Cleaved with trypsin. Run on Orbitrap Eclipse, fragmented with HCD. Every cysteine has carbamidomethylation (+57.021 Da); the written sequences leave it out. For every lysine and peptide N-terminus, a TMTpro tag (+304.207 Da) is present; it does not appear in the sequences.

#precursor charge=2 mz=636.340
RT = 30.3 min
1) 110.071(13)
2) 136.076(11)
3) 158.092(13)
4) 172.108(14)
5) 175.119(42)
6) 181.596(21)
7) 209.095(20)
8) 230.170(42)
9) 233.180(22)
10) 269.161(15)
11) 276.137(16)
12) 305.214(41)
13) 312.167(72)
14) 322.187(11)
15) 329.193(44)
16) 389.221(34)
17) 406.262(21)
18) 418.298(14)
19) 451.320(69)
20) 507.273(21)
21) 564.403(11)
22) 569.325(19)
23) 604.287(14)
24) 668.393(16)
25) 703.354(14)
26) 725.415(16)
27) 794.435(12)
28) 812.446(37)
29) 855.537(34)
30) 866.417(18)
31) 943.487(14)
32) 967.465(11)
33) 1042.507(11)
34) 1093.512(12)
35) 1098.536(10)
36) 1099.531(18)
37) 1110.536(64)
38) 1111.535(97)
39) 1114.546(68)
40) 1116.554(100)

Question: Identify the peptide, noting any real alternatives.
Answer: TYVGSMPGR 99%

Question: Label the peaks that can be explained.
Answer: 312.167 [y3-NH3]; 329.193 [y3]; 175.119 [y1]; 305.214 [intact tag]; 812.446 [b5]; 406.262 [b1]; 569.325 [b2]; 866.417 [y8]; 725.415 [b4]; 668.393 [b3]; 604.287 [y6]; 943.487 [b6]; 703.354 [y7]; 158.092 [y1-NH3]; 794.435 [b5-H2O]; 136.076 [Y immonium]

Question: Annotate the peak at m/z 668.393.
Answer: Peak at m/z 668.393, assigned b3: the first 3 residues (TYV), charge 1+.

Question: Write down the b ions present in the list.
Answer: b1, b2, b3, b4, b5 and b6.

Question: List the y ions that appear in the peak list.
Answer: y1, y3, y6, y7 and y8.

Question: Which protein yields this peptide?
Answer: Lon protease homolog 2, peroxisomal (Lonp2, Q9DBN5), residues 416 to 424.